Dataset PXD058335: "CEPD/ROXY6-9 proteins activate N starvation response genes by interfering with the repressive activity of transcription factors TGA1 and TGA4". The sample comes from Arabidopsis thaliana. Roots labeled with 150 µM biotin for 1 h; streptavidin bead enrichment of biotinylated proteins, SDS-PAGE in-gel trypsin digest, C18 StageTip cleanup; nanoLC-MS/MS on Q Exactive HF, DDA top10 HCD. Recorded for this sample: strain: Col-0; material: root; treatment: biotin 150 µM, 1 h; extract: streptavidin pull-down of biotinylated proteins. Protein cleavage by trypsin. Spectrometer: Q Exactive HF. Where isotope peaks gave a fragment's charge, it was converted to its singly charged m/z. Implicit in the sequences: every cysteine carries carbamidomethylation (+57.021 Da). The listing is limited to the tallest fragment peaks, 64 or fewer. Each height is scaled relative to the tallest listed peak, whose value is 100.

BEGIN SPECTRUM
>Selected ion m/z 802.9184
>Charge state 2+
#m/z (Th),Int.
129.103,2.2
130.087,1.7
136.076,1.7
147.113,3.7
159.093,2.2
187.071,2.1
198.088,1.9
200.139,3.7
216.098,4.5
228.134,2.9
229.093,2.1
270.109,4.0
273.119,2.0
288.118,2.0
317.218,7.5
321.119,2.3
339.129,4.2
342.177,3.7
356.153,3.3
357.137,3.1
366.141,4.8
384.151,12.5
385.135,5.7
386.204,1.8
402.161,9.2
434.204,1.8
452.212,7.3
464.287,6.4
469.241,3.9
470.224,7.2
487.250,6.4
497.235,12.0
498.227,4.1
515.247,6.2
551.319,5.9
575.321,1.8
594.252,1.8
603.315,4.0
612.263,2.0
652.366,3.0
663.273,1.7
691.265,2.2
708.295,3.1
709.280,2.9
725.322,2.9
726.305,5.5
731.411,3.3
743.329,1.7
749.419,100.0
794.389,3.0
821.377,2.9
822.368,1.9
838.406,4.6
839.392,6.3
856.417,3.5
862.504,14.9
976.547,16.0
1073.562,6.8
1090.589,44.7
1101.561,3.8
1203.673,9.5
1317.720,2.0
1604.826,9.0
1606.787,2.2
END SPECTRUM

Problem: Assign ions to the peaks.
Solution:
147.11  y1 +K
317.22  y3 +GL
464.29  y4 +F
551.32  y5 +S
652.37  y6 +T
749.42  y7 +P
862.50  y8 +I
976.55  y9 +N
1090.59  y10 +N
1203.67  y11 +I
1317.72  y12 +N
187.07  b2 +EG
288.12  b3 +T
402.16  b4 +N
515.25  b5 +I
743.33  b7 +NN
856.42  b8 +I
129.10  y1-H2O
130.09  y1-NH3
731.41  y7-H2O
1073.56  y10-NH3
270.11  b3-H2O
384.15  b4-H2O
385.14  b4-NH3
497.24  b5-H2O
612.26  b6-NH3
725.32  b7-H2O
726.31  b7-NH3
838.41  b8-H2O
839.39  b8-NH3
487.25  a5
1604.83  parent
198.09  int. TN-H2O
200.14  int. NI-CO
216.10  int. TN
228.13  int. NI
229.09  int. NN
273.12  int. GTN
342.18  int. NIN
386.20  int. GTNI
603.32  int. PTSFGL

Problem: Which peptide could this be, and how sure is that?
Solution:
- EGTNINNIPTSFGLK - 0.99

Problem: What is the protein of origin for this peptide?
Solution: AT-hook motif nuclear-localized protein 4 (AHL4, Q9FHM5), residues 5 to 19 (shared; other genes: 2).

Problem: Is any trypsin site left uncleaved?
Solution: No missed cleavages.